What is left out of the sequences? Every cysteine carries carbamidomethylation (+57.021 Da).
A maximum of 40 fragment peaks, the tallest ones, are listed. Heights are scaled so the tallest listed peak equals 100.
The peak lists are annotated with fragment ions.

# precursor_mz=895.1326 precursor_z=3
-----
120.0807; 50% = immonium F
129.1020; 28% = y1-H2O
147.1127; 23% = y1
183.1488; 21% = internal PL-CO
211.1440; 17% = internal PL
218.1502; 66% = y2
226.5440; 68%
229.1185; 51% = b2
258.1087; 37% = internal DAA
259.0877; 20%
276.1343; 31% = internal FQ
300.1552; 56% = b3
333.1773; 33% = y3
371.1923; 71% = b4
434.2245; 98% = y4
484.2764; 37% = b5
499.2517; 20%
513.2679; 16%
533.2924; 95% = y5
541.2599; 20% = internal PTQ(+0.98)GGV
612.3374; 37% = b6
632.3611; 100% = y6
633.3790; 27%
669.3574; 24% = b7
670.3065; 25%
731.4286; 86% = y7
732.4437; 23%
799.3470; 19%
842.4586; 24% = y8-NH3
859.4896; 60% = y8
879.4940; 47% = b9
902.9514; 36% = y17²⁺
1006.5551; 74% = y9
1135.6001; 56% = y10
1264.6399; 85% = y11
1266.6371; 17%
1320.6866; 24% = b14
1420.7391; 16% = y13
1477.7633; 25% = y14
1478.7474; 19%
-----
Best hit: LDAALQGPLPTQ(+0.98)GGVEEFQVVVTDAK
ID confidence: probable
Modifications: deamidation on Q12
Formula: C119H191N29O41
Calculated mass: 2682.3752 Da
Cleavages seen: 21 of 25
Taxon: Fervidobacterium pennivorans

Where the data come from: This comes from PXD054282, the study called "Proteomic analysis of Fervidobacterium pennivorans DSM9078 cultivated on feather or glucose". Sample: Fervidobacterium pennivorans DSM 9078. Conditions of this sample: strain: DSM 9078; genome: CP003260. The protein sample was treated with trypsin for digestion. MS/MS acquired on Orbitrap Exploris 480.